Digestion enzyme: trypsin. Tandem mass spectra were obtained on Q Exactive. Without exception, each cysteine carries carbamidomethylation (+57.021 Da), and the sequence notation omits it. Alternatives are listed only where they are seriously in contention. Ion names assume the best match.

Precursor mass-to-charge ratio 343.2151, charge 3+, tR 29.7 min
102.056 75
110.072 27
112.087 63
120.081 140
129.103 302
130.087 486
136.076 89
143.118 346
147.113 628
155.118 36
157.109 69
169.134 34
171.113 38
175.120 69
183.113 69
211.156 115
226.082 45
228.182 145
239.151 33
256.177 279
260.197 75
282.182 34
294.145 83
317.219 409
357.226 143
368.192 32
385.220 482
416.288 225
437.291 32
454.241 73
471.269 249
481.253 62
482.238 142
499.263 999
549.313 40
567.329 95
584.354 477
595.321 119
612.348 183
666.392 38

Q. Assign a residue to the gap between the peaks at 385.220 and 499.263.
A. The residue matching the gap of 114.043 is asparagine (N), residue mass 114.043.

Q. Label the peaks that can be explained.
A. 147.113 y1 | 260.197 y2 | 317.219 y3 | 416.288 y4 | 256.177 b2 | 385.220 b3 | 499.263 b4 | 612.348 b5 | 129.103 y1-H2O | 130.087 y1-NH3 | 239.151 b2-NH3 | 120.081 b2-NH3^2 | 368.192 b3-NH3 | 481.253 b4-H2O | 482.238 b4-NH3 | 595.321 b5-NH3 | 228.182 a2 | 357.226 a3 | 471.269 a4 | 584.354 a5 | 143.118 internal-GI-CO | 171.113 internal-GI | 102.056 imm. E | 112.087 imm. R-NH3

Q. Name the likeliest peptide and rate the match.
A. RVENLVGIK (secure)

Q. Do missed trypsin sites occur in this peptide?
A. n = 1; after R1.